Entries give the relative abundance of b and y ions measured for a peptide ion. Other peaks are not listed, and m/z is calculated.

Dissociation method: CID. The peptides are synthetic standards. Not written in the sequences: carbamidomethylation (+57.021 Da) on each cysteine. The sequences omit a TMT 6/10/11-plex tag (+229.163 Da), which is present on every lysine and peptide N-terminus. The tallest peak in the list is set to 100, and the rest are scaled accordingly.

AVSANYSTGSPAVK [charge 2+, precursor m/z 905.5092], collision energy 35
301.207 17 b1
376.276 43 y1
400.276 27 b2
475.344 20 y2
487.308 18 b3
488.287 3 y8²⁺
546.381 4 y3
558.345 17 b4
643.434 100 y4
672.388 51 b5
730.466 20 y5
787.488 38 y6
835.451 55 b6
888.535 30 y7
922.483 20 b7
975.567 57 y8
1023.531 18 b8
1080.552 26 b9
1138.631 36 y9
1167.584 69 b10
1252.673 31 y10
1264.637 1 b11
1323.711 16 y11
1335.674 23 b12
1410.743 43 y12
1434.743 40 b13
1509.811 24 y13

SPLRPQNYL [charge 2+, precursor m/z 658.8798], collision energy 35
295.165 5 y2
317.202 40 b1
342.224 4 b4²⁺
390.750 3 b5²⁺
409.208 1 y3
454.779 7 b6²⁺
500.782 1 y8²⁺
511.801 25 b7²⁺
527.339 14 b3
593.333 35 b8²⁺
634.320 27 y5
683.440 24 b4
780.493 1 b5
790.421 5 y6
903.505 3 y7
908.552 4 b6
1000.557 100 y8
1022.594 4 b7

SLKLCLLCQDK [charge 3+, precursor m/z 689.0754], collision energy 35
317.202 6 b1
376.276 84 y1
390.200 7 y4²⁺
394.276 16 b3²⁺
430.286 5 b2
450.818 19 b4²⁺
491.303 28 y2
530.833 62 b5²⁺
587.375 67 b6²⁺
619.361 35 y3
643.917 91 b7²⁺
723.932 27 b8²⁺
779.392 69 y4
787.962 24 b9²⁺
818.470 13 y9²⁺
845.475 100 b10²⁺
875.012 21 y10²⁺
892.476 38 y5
900.628 5 b4
1005.560 14 y6
1060.659 3 b5
1165.591 8 y7
1173.743 7 b6
1278.675 5 y8
1286.827 9 b7
1446.858 2 b8

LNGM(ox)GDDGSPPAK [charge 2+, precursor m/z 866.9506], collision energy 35
343.254 6 b1
376.276 13 y1
447.313 3 y2
457.297 5 b2
514.319 3 b3
544.366 8 y3
641.418 90 y4
661.354 4 b4
695.827 2 y12²⁺
718.376 2 b5
728.450 5 y5
785.472 100 y6
833.402 35 b6
900.499 40 y7
948.429 64 b7
1005.451 3 b8
1015.526 2 y8
1072.547 7 y9
1092.483 35 b9
1189.536 2 b10
1219.583 1 y10
1276.604 4 y11
1357.625 7 b12
1390.647 6 y12

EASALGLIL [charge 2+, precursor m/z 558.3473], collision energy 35
245.186 26 y2
701.403 5 b5
758.425 11 b6
871.509 100 b7

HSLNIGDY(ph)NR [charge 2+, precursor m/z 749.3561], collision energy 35
289.162 3 y2
367.229 27 b1
397.740 1 b5²⁺
409.166 1 y6²⁺
426.250 5 b6²⁺
454.261 19 b2
483.764 6 b7²⁺
532.192 83 y3
566.245 4 y9²⁺
567.345 24 b3
605.279 8 b8²⁺
647.219 13 y4
662.300 14 b9²⁺
681.388 48 b4
704.240 56 y5
794.472 41 b5
817.324 26 y6
851.494 14 b6
931.367 27 y7
966.521 100 b7
1044.451 22 y8
1131.483 44 y9
1209.550 5 b8
1323.593 21 b9

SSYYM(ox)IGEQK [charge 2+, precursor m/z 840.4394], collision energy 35
317.202 13 b1
376.276 37 y1
404.234 17 b2
475.763 8 y6²⁺
504.334 65 y2
557.294 1 y7²⁺
567.298 39 b3
633.377 16 y3
682.342 1 y9²⁺
690.398 100 y4
730.361 66 b4
877.396 30 b5
950.518 21 y6
990.480 41 b6
1047.502 10 b7
1113.581 36 y7
1176.544 41 b8
1276.645 13 y8
1304.603 21 b9
1363.677 15 y9

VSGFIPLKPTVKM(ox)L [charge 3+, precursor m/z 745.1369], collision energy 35
329.239 10 b1
416.271 5 b2
467.286 2 y6²⁺
473.292 3 b3
620.361 26 b4
636.395 14 y3
645.915 9 y7²⁺
650.923 100 b8²⁺
699.450 3 b9²⁺
733.445 32 b5
735.464 3 y4
749.974 5 b10²⁺
750.983 22 y9²⁺
799.508 6 b11²⁺
807.525 6 y10²⁺
830.497 1 b6
836.511 1 y5
881.059 1 y11²⁺
909.570 7 y12²⁺
933.564 41 y6
943.581 9 b7
953.086 28 y13²⁺
1290.822 1 y7
1300.839 3 b8
1500.959 2 y9

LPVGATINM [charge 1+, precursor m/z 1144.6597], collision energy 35
343.254 12 b1
440.307 4 b2
478.233 1 y4
539.375 30 b3
596.397 13 b4
606.292 4 y6
667.434 30 b5
705.360 1 y7
768.482 55 b6
802.413 100 y8
881.566 61 b7
995.609 63 b8

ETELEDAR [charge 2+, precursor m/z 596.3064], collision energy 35
175.119 2 y1
246.156 62 y2
359.213 4 b1
361.183 4 y3
460.260 2 b2
589.303 6 b3
603.310 4 y5
702.387 7 b4
831.430 9 b5
833.400 4 y7
946.457 100 b6
1017.494 4 b7

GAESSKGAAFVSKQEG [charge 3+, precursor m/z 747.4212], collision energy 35
287.192 9 b1
358.229 12 b2
438.753 3 y6²⁺
487.271 25 b3
509.800 41 b6²⁺
538.311 28 b7²⁺
574.303 94 b4
583.324 3 y9²⁺
609.348 84 b9²⁺
661.335 12 b5
682.882 63 b10²⁺
690.398 28 y4
732.417 100 b11²⁺
775.933 19 b12²⁺
777.430 63 y5
790.464 16 y11²⁺
833.980 12 y12²⁺
876.499 44 y6
877.496 84 y13²⁺
942.017 12 y14²⁺
954.562 19 b13²⁺
977.536 16 y15²⁺
1018.593 6 b6
1023.567 22 y7
1094.604 25 y8
1165.641 6 y9
1217.689 3 b9
1222.663 16 y10
1364.757 6 b10

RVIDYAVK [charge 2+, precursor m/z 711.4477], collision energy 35
357.229 2 b4²⁺
376.276 100 y1
386.271 36 b1
469.281 4 y6²⁺
474.279 7 b6²⁺
475.344 72 y2
485.340 16 b2
523.813 3 b7²⁺
546.381 27 y3
598.424 40 b3
713.451 14 b4
824.472 18 y5
876.514 10 b5
937.556 15 y6
947.551 17 b6
1036.624 30 y7
1046.620 32 b7